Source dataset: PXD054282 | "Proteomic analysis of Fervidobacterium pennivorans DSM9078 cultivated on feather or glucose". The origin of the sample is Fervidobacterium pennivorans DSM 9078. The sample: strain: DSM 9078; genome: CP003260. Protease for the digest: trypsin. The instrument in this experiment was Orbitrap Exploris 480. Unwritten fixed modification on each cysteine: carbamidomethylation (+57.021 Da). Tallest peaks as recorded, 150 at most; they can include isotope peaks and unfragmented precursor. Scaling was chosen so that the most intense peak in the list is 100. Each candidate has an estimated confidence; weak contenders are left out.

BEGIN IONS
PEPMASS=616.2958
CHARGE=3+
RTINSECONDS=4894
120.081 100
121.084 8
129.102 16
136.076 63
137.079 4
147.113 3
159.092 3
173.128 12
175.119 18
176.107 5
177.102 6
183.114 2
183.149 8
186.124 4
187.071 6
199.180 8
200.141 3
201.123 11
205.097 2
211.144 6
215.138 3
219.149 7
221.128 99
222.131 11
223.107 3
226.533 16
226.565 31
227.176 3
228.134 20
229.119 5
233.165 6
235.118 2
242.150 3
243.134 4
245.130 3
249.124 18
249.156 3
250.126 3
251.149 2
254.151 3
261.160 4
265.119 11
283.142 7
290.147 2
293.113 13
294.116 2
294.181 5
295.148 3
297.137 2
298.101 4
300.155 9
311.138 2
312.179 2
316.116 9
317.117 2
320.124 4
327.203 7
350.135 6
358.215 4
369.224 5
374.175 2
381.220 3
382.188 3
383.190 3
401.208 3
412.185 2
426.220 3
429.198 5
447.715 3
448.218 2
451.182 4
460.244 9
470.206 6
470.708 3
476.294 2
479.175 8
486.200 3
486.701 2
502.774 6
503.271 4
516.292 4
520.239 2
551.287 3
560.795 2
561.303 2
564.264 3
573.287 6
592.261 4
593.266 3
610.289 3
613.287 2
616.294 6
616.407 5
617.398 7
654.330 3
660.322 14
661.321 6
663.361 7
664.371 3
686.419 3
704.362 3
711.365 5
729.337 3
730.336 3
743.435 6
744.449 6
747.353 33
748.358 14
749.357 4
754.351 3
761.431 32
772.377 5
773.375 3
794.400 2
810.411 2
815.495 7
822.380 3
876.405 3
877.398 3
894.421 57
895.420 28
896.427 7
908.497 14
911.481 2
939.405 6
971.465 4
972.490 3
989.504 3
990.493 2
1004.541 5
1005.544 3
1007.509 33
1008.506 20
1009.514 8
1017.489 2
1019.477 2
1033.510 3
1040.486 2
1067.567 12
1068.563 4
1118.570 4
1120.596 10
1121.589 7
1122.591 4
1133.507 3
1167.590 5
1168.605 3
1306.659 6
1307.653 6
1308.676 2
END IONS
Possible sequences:
- TFYEGEIIFSSFNHR (confidence 99%)
Chemical formula: C86H119N21O25 | Precursor error: -1.6 ppm | Share of listed intensity explained: 62% | Source protein: Glycerophosphoryl diester phosphodiesterase (Ferpe_0894, H9UBW3) | Position in protein: 115-129 | Organism: Fervidobacterium pennivorans | Residues whose order the peaks leave open: T1-F2, G5-E6
Fragment assignments: 120.08 F immonium, 121.08 F immonium iso1, 136.08 Y immonium, 137.08 Y immonium iso1, 175.12 y1, 187.07 int. EG, 199.18 int. II-CO, 205.10 y3-NH3++, 215.14 int. EI-CO, 221.13 a2, 222.13 a2 iso1, 227.18 int. II, 233.17 int. IF-CO, 243.13 int. EI, 249.12 b2, 250.13 b2 iso1, 261.16 int. IF, 265.12 int. YE-CO, 283.14 int. FY-CO, 293.11 int. YE, 294.12 int. YE iso1, 295.15 y2-NH3, 298.10 int. EGE-H2O, 300.16 int. GEI, 311.14 int. FY, 312.18 y2, 316.12 int. EGE, 317.12 int. EGE iso1, 350.14 int. YEG, 374.18 y6++, 412.19 b3, 426.22 y3, 429.20 int. EGEI, 447.72 y7++, 448.22 y7++ iso1, 479.18 int. YEGE, 560.80 y9++, 573.29 y4, 610.29 precursor-H2O+++, 616.29 precursor+++, 660.32 y5, 661.32 y5 iso1, 729.34 y6-H2O, 747.35 y6, 748.36 y6 iso1, 749.36 y6 iso2, 822.38 b7-H2O, 876.41 y7-H2O, 877.40 y7-NH3, 894.42 y7, 895.42 y7 iso1, 896.43 y7 iso2, 989.50 y8-H2O, 990.49 y8-NH3, 1007.51 y8, 1008.51 y8 iso1, 1009.51 y8 iso2, 1120.60 y9, 1121.59 y9 iso1, 1122.59 y9 iso2, 1306.66 y11, 1307.65 y11 iso1
Probably co-isolated: SLKFPM[Oxidation]TNTFFFPPR (3+, m/z 615.98): 201.12 b2, 369.22 y3, 516.29 y4, 663.36 y5, 911.48 y7